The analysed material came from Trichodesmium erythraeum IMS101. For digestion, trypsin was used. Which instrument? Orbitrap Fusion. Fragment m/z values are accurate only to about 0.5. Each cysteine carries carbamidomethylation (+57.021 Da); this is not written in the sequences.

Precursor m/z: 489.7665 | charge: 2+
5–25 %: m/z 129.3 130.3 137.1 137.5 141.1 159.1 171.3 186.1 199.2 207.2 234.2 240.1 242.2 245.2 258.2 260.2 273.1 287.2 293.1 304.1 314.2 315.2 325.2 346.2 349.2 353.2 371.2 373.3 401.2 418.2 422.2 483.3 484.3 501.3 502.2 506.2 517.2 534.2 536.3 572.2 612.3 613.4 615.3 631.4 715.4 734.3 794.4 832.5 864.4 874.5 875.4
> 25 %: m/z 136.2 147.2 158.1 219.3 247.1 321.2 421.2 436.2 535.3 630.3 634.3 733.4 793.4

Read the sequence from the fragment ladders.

The 2+ precursor at m/z 489.7665 corresponds to a neutral mass of 977.518 Da.

y ladder (C-terminus first), start = water + proton (19.018):
y1 147.2: +128.2 = K/Q
y2 260.2: +113.0 = L/I
y3 373.3: +113.1 = L/I
y4 501.3: +128.0 = K/Q
y5 630.3: +129.0 = E
y6 793.4: +163.1 = Y
y7 864.4: +71.0 = A
Delta (MH+ - last y): 114.1 = N

b-ion ladder, read starting at the N-terminus, from a single proton (1.007):
b2 186.1: +185.1 = possibly A + N, or G + K/Q (order not shown)
b3 349.2: +163.1 = Y
b ion 832.5: +483.3 = residues left unassigned
From the last b ion up to MH+ less water: 128.0 = K/Q

It matches NAYEQIIK, which is 977.518 Da by calculation. Caveat: nothing in these steps tells L from I or K from Q.

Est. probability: 0.99
Marked peaks: 147.2 y1, 260.2 y2, 373.3 y3, 501.3 y4, 630.3 y5, 793.4 y6, 864.4 y7, 186.1 b2, 349.2 b3, 832.5 b7, 242.2 y2-H2O, 484.3 y4-NH3, 612.3 y5-H2O, 158.1 a2, 321.2 a3, 136.2 immonium Y, 631.4 y5 13C, 794.4 y6 13C